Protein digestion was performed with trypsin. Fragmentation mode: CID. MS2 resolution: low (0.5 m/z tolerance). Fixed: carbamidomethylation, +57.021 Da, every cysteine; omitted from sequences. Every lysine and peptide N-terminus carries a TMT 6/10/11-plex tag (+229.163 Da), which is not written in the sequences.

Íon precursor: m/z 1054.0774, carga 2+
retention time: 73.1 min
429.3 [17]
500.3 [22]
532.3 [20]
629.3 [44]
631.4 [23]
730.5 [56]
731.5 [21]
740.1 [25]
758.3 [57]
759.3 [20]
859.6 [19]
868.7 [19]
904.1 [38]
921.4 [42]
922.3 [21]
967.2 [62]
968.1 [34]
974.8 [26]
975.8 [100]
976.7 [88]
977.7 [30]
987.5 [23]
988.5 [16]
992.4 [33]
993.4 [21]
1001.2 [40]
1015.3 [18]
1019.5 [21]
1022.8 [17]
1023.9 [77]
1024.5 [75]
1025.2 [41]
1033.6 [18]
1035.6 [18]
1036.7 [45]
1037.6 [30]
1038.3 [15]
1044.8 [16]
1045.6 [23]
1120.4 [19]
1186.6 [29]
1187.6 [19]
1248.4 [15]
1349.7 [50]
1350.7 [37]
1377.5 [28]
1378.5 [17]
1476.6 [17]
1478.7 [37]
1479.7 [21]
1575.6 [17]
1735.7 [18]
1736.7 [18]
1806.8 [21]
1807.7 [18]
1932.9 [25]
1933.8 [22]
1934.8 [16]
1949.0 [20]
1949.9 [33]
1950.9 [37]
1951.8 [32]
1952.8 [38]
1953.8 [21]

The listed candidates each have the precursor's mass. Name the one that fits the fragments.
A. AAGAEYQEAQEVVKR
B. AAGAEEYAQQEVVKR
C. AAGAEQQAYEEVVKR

Best fit: B
How many b and y ions does each candidate match? 22 for A, 26 for B and 21 for C.

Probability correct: 99%
Fragment assignments: 429.3 -> b3, 500.3 -> b4, 532.3 -> y2, 629.3 -> b5, 631.4 -> y3, 730.5 -> y4, 731.5 -> y4 13C, 740.1 -> y10++, 758.3 -> b6, 759.3 -> b6 13C, 859.6 -> y5 or y13-H2O++, 868.7 -> y13++, 904.1 -> y14++, 921.4 -> b7, 922.3 -> b7 13C, 967.2 -> b14++, 987.5 -> y6, 988.5 -> y6 13C, 992.4 -> b8, 993.4 -> b8 13C, 1044.8 -> precursor-H2O++, 1120.4 -> b9, 1186.6 -> y8, 1187.6 -> y8 13C, 1248.4 -> b10, 1349.7 -> y9, 1350.7 -> y9 13C, 1377.5 -> b11, 1378.5 -> b11 13C, 1476.6 -> b12, 1478.7 -> y10, 1479.7 -> y10 13C, 1575.6 -> b13, 1735.7 -> y13, 1736.7 -> y13 13C, 1806.8 -> y14, 1807.7 -> y14 13C, 1932.9 -> b14, 1933.8 -> b14 13C